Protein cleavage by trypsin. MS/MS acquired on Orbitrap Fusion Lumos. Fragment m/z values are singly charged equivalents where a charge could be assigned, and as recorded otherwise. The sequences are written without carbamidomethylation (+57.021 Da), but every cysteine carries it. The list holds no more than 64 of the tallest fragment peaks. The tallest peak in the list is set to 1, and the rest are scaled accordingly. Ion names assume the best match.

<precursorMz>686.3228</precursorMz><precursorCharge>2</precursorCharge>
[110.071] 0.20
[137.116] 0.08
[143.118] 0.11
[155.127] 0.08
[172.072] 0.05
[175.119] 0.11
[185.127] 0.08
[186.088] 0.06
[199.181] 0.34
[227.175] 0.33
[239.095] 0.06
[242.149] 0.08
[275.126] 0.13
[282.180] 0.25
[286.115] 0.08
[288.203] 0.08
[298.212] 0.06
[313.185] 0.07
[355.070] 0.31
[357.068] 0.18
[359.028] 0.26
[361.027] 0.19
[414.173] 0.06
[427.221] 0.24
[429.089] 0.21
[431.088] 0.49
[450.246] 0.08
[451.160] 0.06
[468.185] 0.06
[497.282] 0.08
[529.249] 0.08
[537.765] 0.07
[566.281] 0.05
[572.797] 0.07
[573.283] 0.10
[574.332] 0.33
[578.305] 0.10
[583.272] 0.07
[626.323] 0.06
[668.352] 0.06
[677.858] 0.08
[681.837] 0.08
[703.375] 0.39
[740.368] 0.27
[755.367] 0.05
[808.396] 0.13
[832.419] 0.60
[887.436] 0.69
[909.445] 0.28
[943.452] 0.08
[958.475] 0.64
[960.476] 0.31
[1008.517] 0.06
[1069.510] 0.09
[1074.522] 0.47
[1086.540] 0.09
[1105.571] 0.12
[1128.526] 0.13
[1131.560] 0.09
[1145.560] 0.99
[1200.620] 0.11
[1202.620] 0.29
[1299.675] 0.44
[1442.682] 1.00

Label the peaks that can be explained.
155.127 [y1]; 497.282 [y4]; 626.323 [y5]; 740.368 [y6]; 887.436 [y7]; 958.475 [y8]; 1086.540 [y9]; 172.072 [b2]; 286.115 [b3]; 414.173 [b4]; 137.116 [y1-H2O]; 1069.510 [y9-NH3]; 468.185 [b5-NH3]

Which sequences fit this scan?
NGNQAFNEDNLK[Label:13C(6)15N(2)] [very strong, 99%]

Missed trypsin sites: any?
Count: 0.